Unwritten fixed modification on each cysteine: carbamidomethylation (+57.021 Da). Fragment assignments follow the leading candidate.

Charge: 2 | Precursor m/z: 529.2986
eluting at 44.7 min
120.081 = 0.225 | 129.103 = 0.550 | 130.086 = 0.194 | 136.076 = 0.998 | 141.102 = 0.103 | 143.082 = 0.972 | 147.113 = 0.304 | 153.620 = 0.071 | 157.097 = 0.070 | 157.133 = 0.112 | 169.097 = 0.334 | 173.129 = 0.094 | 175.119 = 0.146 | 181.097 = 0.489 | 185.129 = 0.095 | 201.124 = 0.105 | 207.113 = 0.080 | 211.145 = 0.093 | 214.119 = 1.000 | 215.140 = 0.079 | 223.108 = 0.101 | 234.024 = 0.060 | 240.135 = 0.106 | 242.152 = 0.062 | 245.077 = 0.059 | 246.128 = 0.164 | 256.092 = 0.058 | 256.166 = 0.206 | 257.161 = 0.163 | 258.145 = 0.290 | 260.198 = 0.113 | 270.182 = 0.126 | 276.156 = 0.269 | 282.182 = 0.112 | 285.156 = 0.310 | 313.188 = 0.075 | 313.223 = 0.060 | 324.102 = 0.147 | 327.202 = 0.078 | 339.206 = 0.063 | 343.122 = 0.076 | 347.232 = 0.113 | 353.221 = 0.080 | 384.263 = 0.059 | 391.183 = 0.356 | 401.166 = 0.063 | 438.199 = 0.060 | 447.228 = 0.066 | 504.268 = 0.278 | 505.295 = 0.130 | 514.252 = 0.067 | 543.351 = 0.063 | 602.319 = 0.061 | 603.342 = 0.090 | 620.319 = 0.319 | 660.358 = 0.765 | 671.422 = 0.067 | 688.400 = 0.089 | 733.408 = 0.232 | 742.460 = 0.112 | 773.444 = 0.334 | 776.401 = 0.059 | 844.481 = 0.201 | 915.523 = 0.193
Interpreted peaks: {"147.11": "y1+ +K", "276.16": "y2+ +E", "391.18": "y3+ +D", "504.27": "y4+ +I", "603.34": "y5+ +V", "660.36": "y6+ +G", "773.44": "y7+ +L", "844.48": "y8+ +A", "915.52": "y9+ +A", "143.08": "b2+ +AA", "214.12": "b3+ +A", "285.16": "b4+ +A", "129.10": "y1-H2O+", "130.09": "y1-NH3+", "258.15": "y2-H2O+", "257.16": "a4+", "157.10": "int. GV", "157.13": "int. AL-CO", "185.13": "int. AL", "242.15": "int. ALG", "245.08": "int. DE", "256.17": "int. AAL", "270.18": "int. LGV", "313.19": "int. AALG", "327.20": "int. AAAL"}
Assignment: AAAALGVIDEK
Match confidence: confident
PTMs: none
Elemental formula: C46H80N12O16
Mass error: +1.1 ppm
Matched intensity: 56%
Residues the ladder does not order: none

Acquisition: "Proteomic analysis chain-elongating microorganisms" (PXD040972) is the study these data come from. Recorded for this sample: organism: Clostridium kluyveri-dominated enrichment culture; material: cell pellet; medium: mineral medium. Digestion was done with trypsin. The spectra come from Q Exactive, and fragmentation was by HCD.